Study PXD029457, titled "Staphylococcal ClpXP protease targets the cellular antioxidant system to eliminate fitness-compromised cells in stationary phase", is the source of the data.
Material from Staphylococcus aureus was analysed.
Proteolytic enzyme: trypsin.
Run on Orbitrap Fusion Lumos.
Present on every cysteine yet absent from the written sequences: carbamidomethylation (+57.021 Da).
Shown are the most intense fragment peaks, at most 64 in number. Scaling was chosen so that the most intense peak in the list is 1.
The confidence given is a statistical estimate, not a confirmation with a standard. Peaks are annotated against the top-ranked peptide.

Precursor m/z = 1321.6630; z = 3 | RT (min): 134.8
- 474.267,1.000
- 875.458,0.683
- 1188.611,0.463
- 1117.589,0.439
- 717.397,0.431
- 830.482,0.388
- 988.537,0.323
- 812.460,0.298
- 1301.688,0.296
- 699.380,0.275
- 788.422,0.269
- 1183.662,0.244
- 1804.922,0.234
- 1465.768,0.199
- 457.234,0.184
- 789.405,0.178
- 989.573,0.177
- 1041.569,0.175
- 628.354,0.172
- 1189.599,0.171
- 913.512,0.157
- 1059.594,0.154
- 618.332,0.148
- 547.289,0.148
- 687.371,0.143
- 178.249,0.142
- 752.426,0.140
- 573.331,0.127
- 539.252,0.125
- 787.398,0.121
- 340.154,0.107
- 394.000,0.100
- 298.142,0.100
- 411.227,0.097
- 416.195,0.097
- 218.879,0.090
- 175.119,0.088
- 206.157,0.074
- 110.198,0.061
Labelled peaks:
y1 +R: 175.119
y4 +PTT: 474.267
y5 +V: 573.331
y6 +N: 687.371
y7 +T: 788.422
y8 +S: 875.458
y9 +L: 988.537
y10 +E: 1117.589
y11 +A: 1188.611
y12 +L: 1301.688
b4: 457.234
b3-H2O: 340.154
b7-H2O: 752.426
What it could be:
1) EIDVVTLMDQLSTEGTLNEAGGPQYLAELSTNVPTTR [90%]
Molecular formula: C169H276N44O63S; Precursor error: +5.2 ppm; Intensity explained: 48%; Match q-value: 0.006; Precursor neutral mass: 3961.967 Da